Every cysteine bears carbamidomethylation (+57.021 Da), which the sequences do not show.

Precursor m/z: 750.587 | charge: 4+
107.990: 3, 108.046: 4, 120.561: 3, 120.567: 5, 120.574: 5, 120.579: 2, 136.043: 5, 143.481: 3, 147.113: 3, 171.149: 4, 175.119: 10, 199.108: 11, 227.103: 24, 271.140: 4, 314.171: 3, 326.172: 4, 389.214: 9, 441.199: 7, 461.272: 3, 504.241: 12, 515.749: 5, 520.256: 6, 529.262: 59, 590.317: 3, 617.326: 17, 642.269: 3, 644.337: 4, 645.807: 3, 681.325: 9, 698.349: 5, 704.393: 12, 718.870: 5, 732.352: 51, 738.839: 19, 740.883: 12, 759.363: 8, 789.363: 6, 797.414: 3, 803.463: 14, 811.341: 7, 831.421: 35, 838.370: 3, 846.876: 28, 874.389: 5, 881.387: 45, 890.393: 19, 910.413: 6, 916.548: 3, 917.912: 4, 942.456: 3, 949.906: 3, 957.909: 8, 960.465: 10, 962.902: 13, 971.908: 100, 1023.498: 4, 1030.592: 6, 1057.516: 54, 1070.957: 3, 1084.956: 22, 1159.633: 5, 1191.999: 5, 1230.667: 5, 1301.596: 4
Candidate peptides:
1. RALTSDDDRPYADTDSM[+31.9898]PEVDLDVDR (90%)
Modifications: dioxidation on M17
Formula: C121H191N35O52S
Matched intensity: 79%
Bonds covered: 18 of 25
Source protein: Chromosome condensation protein dpy-27 (dpy-27, P48996)
Species: Caenorhabditis elegans
Observed mass: 2998.319 Da
Order taken from the database: R1-D6, P10-Y11, V24-D25
Fragment ions: 175.119 = y1 | 199.108 = PE-CO internal | 227.103 = PE internal | 326.172 = PEV internal | 389.214 = y3 | 441.199 = PEVD internal | 504.241 = y4 | 515.749 = b9++ | 520.256 = y9-H2O++ | 529.262 = y9++ | 617.326 = y5 | 644.337 = b6 | 645.807 = b11++ | 681.325 = b12++ | 732.352 = y6 | 738.839 = b13++ | 759.363 = b7 | 789.363 = b14++ | 831.421 = y7 | 838.370 = b15-NH3++ | 846.876 = b15++ | 874.389 = b8 | 881.387 = b16-H2O++ | 890.393 = b16++ | 942.456 = y8-H2O | 960.465 = y8 | 962.902 = b17-H2O++ | 971.908 = b17++ | 1057.516 = y9 | 1084.956 = b19++ | 1191.999 = b21++

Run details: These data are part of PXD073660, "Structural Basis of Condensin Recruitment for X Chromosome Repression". The biological material was derived from Caenorhabditis elegans. Digest: trypsin. Spectra were acquired on Orbitrap Ascend.